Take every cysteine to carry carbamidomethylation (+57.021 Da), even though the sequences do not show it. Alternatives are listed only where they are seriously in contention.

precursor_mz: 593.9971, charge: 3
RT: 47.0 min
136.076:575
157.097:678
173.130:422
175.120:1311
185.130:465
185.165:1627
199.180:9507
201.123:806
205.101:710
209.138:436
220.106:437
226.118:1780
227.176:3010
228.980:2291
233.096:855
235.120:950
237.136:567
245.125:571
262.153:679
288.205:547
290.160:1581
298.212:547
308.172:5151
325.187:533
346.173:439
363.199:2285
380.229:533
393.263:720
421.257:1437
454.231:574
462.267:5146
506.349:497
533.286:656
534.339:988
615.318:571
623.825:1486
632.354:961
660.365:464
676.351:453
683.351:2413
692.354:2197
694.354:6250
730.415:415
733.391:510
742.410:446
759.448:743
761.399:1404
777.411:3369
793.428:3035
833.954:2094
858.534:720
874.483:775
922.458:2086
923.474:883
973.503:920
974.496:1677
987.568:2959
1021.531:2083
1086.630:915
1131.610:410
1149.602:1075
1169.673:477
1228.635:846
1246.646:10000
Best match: LLAVHPQVEVTMVTSR (confidence 99%)
Mods: none
Monoisotopic mass: 1778.9713 Da
Precursor error: -1.0 ppm
Observed mass: 1778.969 Da
Fragment assignments:
173.130: int(VT-CO)
175.120: y1
185.130: int(LA)
199.180: a2
201.123: int(VT)
205.101: int(TM-CO)
209.138: int(VH-CO)
226.118: int(PQ)
227.176: b2
233.096: int(TM)
235.120: int(HP)
237.136: int(VH)
245.125: y2-NH3
262.153: y2
298.212: b3
308.172: int(AVH)
325.187: int(PQV)
346.173: y3-NH3
363.199: y3
380.229: b7^2
421.257: b8-NH3^2
454.231: int(PQVE)
462.267: y4
534.339: b5
615.318: y11-NH3^2
623.825: y11^2
676.351: y6-H2O
683.351: y12-H2O^2
692.354: y12^2
694.354: y6
733.391: y13-NH3^2
759.448: b7
777.411: y14^2
793.428: y7
833.954: y15^2
858.534: b8
922.458: y8
987.568: b9
1021.531: y9
1086.630: b10
1149.602: y10
1169.673: b11-H2O
1228.635: y11-H2O
1246.646: y11

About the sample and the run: Recorded for this sample: organism: Metallosphaera javensis; material: whole cells; treatment: none (host monoculture). The digestion used trypsin. Data were collected with HCD fragmentation on Orbitrap Exploris 480.